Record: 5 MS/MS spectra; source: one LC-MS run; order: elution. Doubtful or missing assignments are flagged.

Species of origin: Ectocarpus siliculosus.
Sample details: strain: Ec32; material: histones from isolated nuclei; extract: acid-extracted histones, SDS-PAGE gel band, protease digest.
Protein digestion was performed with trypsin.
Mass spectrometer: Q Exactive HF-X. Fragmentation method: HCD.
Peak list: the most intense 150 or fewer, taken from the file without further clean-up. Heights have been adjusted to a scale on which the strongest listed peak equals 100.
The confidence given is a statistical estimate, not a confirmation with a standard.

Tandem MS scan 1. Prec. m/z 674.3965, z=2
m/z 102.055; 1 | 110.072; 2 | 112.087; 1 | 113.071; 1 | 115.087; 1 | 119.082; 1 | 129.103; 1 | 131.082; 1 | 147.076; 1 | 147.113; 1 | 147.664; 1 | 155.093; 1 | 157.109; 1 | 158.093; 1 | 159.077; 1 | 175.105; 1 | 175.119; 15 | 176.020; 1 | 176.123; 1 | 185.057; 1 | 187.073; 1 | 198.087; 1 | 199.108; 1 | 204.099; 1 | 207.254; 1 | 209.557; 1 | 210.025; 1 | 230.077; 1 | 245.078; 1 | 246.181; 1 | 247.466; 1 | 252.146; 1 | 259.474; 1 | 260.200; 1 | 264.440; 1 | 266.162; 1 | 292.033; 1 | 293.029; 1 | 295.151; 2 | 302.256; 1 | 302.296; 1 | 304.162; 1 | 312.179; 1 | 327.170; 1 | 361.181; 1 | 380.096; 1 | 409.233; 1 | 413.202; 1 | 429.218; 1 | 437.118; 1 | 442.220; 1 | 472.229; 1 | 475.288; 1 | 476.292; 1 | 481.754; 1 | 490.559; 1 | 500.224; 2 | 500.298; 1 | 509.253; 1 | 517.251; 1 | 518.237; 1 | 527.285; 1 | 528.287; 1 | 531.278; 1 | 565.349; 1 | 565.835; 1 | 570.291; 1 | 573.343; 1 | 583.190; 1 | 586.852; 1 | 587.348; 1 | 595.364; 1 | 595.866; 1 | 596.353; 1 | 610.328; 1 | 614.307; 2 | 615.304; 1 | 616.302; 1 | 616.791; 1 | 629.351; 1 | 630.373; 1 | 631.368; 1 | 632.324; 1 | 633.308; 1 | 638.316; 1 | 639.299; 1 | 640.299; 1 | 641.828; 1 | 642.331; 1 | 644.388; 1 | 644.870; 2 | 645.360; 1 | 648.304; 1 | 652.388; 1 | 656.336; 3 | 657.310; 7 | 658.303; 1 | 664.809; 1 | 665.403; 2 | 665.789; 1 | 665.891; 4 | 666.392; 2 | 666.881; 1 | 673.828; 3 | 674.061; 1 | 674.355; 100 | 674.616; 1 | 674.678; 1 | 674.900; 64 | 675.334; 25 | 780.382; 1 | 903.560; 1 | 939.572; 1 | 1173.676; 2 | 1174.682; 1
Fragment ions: none
Proposed sequence: no reliable match

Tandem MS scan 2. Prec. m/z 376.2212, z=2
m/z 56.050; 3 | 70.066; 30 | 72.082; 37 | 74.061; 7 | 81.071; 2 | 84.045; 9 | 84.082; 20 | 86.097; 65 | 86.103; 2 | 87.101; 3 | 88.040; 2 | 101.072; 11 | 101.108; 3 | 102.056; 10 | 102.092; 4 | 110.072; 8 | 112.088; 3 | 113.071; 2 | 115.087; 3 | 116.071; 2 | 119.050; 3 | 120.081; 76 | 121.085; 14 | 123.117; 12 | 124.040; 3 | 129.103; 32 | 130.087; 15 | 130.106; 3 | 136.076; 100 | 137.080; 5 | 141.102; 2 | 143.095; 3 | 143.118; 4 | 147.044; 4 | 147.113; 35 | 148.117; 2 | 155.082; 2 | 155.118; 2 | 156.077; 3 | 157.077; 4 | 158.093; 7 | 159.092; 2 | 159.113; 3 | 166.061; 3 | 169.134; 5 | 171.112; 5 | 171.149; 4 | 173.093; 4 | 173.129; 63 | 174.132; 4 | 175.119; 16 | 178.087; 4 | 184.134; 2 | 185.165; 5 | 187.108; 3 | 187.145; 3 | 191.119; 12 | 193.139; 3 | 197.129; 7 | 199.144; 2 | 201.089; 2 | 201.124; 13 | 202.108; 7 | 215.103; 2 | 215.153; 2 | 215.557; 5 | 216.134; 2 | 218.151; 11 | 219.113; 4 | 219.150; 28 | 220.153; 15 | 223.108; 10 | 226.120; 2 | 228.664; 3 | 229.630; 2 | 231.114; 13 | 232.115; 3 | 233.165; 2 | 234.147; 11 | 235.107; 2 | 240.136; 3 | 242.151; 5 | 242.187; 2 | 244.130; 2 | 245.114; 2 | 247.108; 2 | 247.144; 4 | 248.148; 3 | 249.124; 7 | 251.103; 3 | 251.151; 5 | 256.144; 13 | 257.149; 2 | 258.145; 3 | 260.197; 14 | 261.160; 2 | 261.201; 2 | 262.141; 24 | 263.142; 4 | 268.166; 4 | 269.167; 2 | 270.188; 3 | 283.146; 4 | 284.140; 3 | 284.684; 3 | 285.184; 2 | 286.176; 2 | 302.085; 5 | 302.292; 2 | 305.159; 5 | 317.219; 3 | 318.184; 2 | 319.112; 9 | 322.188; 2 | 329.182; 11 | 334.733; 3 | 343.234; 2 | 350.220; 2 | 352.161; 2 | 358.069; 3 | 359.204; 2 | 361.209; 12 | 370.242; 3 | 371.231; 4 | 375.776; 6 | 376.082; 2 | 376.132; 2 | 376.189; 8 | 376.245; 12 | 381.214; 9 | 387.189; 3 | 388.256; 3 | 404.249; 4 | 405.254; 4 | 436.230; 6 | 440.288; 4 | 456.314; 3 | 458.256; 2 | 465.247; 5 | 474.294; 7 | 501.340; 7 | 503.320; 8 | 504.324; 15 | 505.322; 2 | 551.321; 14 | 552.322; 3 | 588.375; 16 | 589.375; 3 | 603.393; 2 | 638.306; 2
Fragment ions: 147.113 -> y(1), 234.147 -> y(2), 381.214 -> y(3), 551.321 -> y(5), 201.124 -> b(2), 258.145 -> b(3), 371.231 -> b(4), 129.103 -> y(1)-18, 130.087 -> y(1)-17, 216.134 -> y(2)-18, 240.136 -> b(3)-18, 74.061 -> a(1), 173.129 -> a(2), 343.234 -> a(4), 318.184 -> int(GIF), 72.082 -> immonium V, 84.082 -> immonium K-17, 86.097 -> immonium L/I, 101.108 -> immonium K, 120.081 -> immonium F, 87.101 -> immonium L/I iso1, 121.085 -> immonium F iso1, 130.106 -> y(1)-18 iso1, 148.117 -> y(1) iso1, 174.132 -> a(2) iso1, 552.322 -> y(5) iso1
Proposed sequence: TVGIFSK - 30%

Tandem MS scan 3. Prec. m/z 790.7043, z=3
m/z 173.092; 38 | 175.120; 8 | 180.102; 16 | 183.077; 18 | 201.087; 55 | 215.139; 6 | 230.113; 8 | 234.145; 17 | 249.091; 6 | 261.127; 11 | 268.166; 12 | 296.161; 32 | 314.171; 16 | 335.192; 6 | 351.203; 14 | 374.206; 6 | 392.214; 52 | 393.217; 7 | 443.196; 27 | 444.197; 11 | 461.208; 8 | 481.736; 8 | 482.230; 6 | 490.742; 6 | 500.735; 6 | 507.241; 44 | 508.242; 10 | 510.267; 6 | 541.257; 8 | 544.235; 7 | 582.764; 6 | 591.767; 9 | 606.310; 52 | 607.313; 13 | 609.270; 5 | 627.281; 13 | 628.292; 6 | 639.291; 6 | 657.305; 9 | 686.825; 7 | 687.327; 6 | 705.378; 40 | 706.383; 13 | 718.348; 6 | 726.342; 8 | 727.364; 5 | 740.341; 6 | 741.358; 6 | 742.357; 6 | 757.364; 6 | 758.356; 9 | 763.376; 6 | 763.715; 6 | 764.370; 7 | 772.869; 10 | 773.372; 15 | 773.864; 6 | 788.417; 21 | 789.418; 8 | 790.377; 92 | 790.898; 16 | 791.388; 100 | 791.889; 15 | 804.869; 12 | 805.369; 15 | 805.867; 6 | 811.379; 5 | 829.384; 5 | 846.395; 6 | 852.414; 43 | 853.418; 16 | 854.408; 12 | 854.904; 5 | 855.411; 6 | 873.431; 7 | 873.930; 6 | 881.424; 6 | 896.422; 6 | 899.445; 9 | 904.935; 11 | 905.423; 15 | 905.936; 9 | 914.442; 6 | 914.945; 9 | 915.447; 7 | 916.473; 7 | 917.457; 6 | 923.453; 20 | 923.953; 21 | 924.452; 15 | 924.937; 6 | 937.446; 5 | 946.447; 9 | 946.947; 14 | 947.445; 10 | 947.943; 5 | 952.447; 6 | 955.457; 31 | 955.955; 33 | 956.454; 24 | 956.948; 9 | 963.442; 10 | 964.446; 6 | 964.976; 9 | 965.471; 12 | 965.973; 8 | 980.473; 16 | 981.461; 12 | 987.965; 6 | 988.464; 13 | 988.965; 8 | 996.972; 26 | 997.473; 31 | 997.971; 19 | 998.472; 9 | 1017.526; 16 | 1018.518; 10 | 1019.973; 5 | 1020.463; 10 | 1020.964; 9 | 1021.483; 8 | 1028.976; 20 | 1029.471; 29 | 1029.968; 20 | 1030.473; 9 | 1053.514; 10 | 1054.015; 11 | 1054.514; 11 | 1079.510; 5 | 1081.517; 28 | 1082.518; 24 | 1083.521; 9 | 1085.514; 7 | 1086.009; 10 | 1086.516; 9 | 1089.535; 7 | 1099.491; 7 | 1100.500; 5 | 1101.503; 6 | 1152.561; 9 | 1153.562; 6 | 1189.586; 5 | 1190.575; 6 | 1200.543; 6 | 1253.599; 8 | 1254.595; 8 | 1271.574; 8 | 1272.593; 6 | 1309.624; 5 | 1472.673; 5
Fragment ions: none
Proposed sequence: no reliable match

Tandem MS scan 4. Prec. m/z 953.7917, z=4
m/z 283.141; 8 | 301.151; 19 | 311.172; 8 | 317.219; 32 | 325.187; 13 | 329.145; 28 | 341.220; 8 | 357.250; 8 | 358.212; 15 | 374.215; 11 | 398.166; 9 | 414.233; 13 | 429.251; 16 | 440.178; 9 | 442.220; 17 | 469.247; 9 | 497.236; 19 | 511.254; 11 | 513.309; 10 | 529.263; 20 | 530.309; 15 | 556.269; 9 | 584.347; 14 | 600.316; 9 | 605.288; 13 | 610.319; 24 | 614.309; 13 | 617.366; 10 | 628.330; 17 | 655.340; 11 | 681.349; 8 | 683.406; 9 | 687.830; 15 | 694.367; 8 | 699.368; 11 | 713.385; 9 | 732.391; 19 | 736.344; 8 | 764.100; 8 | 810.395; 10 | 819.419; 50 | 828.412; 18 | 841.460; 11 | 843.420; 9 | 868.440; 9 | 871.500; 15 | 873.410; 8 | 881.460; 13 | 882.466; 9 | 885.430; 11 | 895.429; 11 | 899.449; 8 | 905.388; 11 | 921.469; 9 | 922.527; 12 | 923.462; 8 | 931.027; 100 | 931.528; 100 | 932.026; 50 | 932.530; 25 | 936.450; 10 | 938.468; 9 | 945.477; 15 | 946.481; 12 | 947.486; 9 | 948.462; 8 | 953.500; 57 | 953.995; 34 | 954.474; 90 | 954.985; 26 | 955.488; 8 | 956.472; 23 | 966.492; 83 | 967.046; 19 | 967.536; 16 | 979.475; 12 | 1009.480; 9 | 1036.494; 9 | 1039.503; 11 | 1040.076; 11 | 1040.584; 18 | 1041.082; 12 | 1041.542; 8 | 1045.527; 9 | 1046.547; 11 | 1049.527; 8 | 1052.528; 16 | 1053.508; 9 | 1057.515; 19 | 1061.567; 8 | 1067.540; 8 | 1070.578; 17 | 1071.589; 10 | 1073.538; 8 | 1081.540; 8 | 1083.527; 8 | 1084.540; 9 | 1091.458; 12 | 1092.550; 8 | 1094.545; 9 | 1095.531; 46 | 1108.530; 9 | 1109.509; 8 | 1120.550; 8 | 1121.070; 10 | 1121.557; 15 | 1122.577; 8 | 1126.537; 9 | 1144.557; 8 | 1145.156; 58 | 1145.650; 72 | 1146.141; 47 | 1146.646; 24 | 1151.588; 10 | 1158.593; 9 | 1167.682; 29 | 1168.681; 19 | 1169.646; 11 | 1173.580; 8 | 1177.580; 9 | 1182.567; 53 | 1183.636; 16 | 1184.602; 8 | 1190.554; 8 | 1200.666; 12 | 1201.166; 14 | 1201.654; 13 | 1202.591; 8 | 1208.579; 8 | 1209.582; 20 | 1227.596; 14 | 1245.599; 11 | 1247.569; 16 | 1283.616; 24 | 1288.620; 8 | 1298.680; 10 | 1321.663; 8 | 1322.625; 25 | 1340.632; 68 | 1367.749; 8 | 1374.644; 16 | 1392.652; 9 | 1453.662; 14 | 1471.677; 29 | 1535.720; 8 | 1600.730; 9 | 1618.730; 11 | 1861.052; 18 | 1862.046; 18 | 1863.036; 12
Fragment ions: 871.500 -> y(8), 1167.682 -> y(11), 1861.052 -> y(18), 931.027 -> y(18)(2+), 1040.076 -> y(20)(2+), 1145.156 -> y(22)(2+), 513.309 -> b(6), 584.347 -> b(7), 683.406 -> b(8), 1070.578 -> b(12), 1183.636 -> b(13), 358.212 -> y(3)-18, 922.527 -> y(18)-17(2+), 1200.666 -> y(23)-17(2+), 325.187 -> b(4)-18, 341.220 -> int(LVQ), 429.251 -> int(PLFA), 931.528 -> y(18)(2+) iso1, 932.026 -> y(18)(2+) iso2, 932.530 -> y(18)(2+) iso3, 1040.584 -> y(20)(2+) iso1, 1041.082 -> y(20)(2+) iso2, 1071.589 -> b(12) iso1, 1145.650 -> y(22)(2+) iso1, 1168.681 -> y(11) iso1, 1201.166 -> y(23)-17(2+) iso1, 1862.046 -> y(18) iso1, 1863.036 -> y(18) iso2
Proposed sequence: ALSAVAAVC[+57.0215]LGGLLVQPLFAPPDLASLPAKPTPTVQTK - 90%
Molecular formula: C175H291N43O49S
Protein: Uncharacterized protein (Esi_0082_0080, D8LTE0)
Position in protein: 209-246

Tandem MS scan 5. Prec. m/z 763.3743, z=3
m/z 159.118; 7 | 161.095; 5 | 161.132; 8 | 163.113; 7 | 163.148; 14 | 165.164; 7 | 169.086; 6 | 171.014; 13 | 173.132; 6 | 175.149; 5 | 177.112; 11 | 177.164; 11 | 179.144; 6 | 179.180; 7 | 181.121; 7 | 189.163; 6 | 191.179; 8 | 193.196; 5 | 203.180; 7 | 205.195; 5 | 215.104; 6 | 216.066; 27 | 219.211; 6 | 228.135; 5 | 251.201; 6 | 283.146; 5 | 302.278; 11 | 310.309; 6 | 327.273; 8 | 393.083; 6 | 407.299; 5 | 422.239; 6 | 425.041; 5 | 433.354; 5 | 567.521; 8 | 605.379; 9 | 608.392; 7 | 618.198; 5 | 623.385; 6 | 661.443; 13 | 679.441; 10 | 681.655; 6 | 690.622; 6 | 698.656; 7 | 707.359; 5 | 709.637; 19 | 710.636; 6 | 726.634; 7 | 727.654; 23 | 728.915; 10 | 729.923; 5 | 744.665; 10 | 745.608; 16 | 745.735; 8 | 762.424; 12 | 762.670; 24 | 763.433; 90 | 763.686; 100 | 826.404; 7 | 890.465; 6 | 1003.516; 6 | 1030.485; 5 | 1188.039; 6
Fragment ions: none
Proposed sequence: no reliable match